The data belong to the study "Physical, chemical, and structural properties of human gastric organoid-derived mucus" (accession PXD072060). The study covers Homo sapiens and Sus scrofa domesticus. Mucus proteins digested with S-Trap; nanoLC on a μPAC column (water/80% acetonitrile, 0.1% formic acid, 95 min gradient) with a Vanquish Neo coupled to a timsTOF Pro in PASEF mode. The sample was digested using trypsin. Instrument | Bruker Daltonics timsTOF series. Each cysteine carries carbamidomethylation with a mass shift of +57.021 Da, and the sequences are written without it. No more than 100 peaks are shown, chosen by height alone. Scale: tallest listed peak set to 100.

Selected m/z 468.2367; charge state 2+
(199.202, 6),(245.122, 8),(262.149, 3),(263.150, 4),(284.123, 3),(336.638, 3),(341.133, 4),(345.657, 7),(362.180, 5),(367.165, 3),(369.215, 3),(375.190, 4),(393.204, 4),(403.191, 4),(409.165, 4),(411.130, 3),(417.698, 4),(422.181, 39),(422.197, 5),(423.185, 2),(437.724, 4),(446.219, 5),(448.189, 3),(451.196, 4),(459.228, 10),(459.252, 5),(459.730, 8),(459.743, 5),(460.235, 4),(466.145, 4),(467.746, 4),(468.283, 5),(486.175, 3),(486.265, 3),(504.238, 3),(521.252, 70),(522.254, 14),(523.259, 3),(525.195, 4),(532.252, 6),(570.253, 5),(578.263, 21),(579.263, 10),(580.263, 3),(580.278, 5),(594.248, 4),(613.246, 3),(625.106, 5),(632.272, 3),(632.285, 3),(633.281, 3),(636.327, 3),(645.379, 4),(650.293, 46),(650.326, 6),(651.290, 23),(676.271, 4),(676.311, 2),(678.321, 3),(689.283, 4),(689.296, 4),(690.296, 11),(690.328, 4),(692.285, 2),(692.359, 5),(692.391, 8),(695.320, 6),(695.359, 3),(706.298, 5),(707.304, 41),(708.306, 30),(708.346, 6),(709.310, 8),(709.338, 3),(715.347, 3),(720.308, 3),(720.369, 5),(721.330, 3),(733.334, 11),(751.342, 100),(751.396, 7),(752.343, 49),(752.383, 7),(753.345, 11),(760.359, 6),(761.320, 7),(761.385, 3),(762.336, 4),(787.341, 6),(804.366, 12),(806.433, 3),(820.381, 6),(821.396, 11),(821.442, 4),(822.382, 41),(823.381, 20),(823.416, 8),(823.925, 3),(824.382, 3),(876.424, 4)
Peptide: LATEVCSR, probability 0.99
Chemical formula: C37H66N12O14S; Calculated monoisotopic mass: 934.4542 Da; Mass error: +4.9 ppm; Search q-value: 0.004; Protein match: Gastric triacylglycerol lipase (LIPF, P07098); Specificity: one end was not made by the enzyme; Stretches of unproven order: S7-R8
Labelled peaks: 262.149 -> y2, 422.181 -> y3, 521.252 -> y4, 650.293 -> y5, 751.342 -> y6, 822.382 -> y7, 245.122 -> y2-NH3, 632.285 -> y5-H2O, 733.334 -> y6-H2O, 367.165 -> y6-H2O^2+, 804.366 -> y7-H2O, 459.228 -> precursor-H2O^2+, 423.185 -> y3 isotope, 459.730 -> precursor-H2O^2+ isotope, 460.235 -> precursor-H2O^2+ 2nd isotope, 522.254 -> y4 isotope, 523.259 -> y4 2nd isotope, 752.343 -> y6 isotope, 753.345 -> y6 2nd isotope, 823.381 -> y7 isotope, 824.382 -> y7 2nd isotope